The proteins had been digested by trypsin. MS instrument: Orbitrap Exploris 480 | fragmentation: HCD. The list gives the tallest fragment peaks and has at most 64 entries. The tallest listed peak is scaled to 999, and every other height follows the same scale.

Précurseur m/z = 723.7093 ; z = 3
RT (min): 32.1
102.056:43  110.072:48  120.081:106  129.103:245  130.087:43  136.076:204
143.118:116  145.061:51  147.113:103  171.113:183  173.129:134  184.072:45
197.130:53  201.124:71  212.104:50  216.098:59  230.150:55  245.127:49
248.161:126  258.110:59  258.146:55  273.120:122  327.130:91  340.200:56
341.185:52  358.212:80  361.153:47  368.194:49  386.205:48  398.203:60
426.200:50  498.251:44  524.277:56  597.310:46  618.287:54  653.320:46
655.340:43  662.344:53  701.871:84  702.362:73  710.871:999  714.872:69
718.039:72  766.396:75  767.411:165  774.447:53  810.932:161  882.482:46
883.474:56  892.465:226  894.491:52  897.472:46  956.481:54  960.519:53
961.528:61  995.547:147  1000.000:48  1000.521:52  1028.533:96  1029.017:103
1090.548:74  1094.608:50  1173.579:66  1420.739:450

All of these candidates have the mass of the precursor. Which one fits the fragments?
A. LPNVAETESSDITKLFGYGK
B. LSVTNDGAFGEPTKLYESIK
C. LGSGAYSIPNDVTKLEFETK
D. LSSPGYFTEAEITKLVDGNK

Answer: C

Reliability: 0.99
Peak annotations: 147.113 [y1], 248.161 [y2], 524.277 [y4], 653.320 [y5], 766.396 [y6], 894.491 [y7], 995.547 [y8], 1094.608 [y9], 662.344 [y11++], 1420.739 [y12], 710.871 [y12++], 767.411 [y13++], 810.932 [y14++], 892.465 [y15++], 956.481 [y17++], 1000.000 [y18++], 1028.533 [y19++], 171.113 [b2], 258.146 [b3], 386.205 [b5], 702.362 [b14++], 129.103 [y1-H2O], 130.087 [y1-NH3], 701.871 [y12-H2O++], 368.194 [b5-H2O], 618.287 [b7-H2O], 143.118 [a2], 230.150 [a3], 358.212 [a5], 718.039 [precursor-NH3+++], 145.061 [int(GS)], 173.129 [int(SI-CO)], 201.124 [int(SI)], 212.104 [int(PN)], 216.098 [int(SGA)], 273.120 [int(GSGA)], 327.130 [int(PND)], 426.200 [int(PNDV)], 655.340 [int(PNDVTK)], 102.056 [immonium E], 120.081 [immonium F], 136.076 [immonium Y]